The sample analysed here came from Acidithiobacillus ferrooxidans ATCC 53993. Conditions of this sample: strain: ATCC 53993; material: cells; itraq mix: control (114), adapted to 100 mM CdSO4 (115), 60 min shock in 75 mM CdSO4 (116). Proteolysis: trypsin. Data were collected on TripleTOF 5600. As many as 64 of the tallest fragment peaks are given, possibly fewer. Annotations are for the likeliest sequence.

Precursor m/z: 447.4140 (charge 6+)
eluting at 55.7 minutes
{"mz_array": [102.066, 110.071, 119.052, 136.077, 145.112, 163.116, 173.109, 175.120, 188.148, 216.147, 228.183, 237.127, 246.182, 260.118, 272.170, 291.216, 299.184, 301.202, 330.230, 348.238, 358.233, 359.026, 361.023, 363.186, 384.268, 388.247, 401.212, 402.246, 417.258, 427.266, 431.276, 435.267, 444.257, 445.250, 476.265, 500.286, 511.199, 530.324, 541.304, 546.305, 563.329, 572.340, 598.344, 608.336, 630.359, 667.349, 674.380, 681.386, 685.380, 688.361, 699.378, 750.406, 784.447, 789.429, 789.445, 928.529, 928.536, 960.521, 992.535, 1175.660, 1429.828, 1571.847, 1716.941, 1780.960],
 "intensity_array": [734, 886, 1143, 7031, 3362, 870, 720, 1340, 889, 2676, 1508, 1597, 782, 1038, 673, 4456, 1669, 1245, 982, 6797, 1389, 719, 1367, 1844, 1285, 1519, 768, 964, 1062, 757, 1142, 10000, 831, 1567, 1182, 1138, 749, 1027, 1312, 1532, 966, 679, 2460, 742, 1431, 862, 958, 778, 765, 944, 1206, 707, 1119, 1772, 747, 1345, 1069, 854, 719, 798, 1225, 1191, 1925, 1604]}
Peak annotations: 291.216 -> y1 +K(itraq4) | 348.238 -> y2 +G | 435.267 -> y3 +S | 699.378 -> y5 +TY | 216.147 -> b1 +(itraq4)-A | 363.186 -> b2 +M(ox) | 476.265 -> b3 +L | 992.535 -> b6 +EK(itraq4)D | 1780.960 -> b13 | 417.258 -> y3-H2O | 299.184 -> b2-CH4SO | 928.536 -> b6-CH4SO | 188.148 -> a1 | 431.276 -> internal-TGK(itraq4) | 546.305 -> internal-K(itraq4)DTG | 630.359 -> internal-LEK(itraq4)D | 136.077 -> immonium Y
First choice: (itraq4)-AM(ox)LEK(itraq4)DTGK(itraq4)VSGDTVTYSGK(itraq4), probability 90%
Formula: C104[13C]12H195N27[15N]4O38S; Calculated mass: 2678.4284 Da; Mass error: +4.4 ppm; Bond coverage: 9 of 19; Taxon: Acidithiobacillus ferrooxidans; Observed mass: 2678.440 Da; Order not shown by the fragments: E4-D6, T7-D13, T14-V15, T16-Y17